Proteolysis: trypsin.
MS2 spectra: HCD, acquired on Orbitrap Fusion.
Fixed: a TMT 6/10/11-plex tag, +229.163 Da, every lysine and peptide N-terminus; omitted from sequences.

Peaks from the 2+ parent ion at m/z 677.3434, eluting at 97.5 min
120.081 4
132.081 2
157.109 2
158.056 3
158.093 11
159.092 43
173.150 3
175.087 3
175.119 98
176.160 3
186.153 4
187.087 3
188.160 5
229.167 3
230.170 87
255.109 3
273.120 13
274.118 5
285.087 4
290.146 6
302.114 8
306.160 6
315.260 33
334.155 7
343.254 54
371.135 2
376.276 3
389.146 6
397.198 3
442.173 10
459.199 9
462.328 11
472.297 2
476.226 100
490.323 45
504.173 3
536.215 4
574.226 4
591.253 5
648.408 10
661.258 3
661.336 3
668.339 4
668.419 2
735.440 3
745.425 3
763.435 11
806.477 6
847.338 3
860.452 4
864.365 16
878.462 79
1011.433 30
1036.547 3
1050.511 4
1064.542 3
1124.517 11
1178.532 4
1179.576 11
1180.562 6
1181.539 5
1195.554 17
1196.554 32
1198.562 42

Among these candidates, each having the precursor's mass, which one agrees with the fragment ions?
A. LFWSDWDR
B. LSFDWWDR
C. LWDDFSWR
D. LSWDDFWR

Option: A; peptide: LFWSDWDR.

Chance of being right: 0.99
Identified fragments: {"120.081": "imm(F)", "157.109": "y1-H2O", "158.093": "y1-NH3", "159.092": "imm(W)", "175.119": "y1", "230.170": "cleaved tag", "273.120": "y2-NH3", "274.118": "internal WS", "290.146": "y2", "302.114": "internal DW", "306.160": "internal FW-CO", "315.260": "a1", "334.155": "internal FW", "343.254": "b1", "371.135": "internal WSD-H2O", "389.146": "internal WSD", "459.199": "y3-NH3", "462.328": "a2", "476.226": "y3", "490.323": "b2", "504.173": "internal SDWD", "536.215": "internal FWSD", "574.226": "y4-NH3", "591.253": "y4", "648.408": "a3", "661.258": "y5-NH3", "668.339": "precursor-H2O(2+)", "735.440": "a4", "745.425": "b4-H2O", "763.435": "b4", "847.338": "y6-NH3", "860.452": "b5-H2O", "864.365": "y6", "878.462": "b5", "1011.433": "y7", "1036.547": "a6", "1064.542": "b6", "1179.576": "b7"}